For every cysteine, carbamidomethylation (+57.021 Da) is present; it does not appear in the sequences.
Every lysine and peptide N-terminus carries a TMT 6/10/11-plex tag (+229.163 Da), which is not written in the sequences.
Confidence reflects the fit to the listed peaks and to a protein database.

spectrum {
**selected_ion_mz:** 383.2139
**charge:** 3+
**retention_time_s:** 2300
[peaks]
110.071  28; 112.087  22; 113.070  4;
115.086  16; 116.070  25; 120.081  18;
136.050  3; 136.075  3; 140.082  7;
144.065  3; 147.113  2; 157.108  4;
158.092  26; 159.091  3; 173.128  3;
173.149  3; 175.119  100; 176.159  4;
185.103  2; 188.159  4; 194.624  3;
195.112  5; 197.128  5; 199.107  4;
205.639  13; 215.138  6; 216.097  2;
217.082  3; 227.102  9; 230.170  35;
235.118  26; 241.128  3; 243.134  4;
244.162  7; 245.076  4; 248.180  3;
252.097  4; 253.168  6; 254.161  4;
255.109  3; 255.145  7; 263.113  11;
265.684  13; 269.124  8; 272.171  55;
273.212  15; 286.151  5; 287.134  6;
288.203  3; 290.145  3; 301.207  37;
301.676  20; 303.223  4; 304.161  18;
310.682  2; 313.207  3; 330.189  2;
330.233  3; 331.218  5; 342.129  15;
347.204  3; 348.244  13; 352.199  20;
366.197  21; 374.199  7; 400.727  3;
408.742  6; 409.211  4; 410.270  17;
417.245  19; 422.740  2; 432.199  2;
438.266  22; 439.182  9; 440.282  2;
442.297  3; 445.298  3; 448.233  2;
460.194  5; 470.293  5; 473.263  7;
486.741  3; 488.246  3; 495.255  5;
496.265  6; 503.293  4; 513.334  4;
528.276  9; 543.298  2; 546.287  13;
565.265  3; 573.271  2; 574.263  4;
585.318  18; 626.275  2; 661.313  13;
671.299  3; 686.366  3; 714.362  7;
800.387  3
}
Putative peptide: TRDELER
Confidence: very high
Alternative assignments: nothing close
Modified residues: only the fixed ones
Molecular formula: C44[13C]4H83N14[15N]O17
Monoisotopic mass: 1146.6196 Da
Explained intensity: 39%
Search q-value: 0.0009
Measured neutral mass: 1146.620 Da
Order taken from the database: none
Fragment assignments:
imm(R-NH3)	112.087
y(1)-H2O	157.108
y(1)-NH3	158.092
y(1)	175.119
tag ion	230.170
b(2) 2+	244.162
y(2)-H2O	286.151
y(2)-NH3	287.134
b(3) 2+	301.676
a(1)	303.223
y(2)	304.161
b(1)	331.218
b(4) 2+	366.197
y(6) 2+	409.211
y(3)	417.245
b(5) 2+	422.740
b(2)-NH3	470.293
y(4)-H2O	528.276
y(4)	546.287
b(3)-NH3	585.318
y(5)	661.313
b(4)-NH3	714.362
y(6)-NH3	800.387

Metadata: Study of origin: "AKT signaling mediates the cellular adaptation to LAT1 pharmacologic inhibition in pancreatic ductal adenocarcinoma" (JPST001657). Origin (species): Homo sapiens. Recorded for this sample: strain: MIA PaCa-2; material: cells. The digest was prepared with trypsin. For these measurements the instrument was Q Exactive.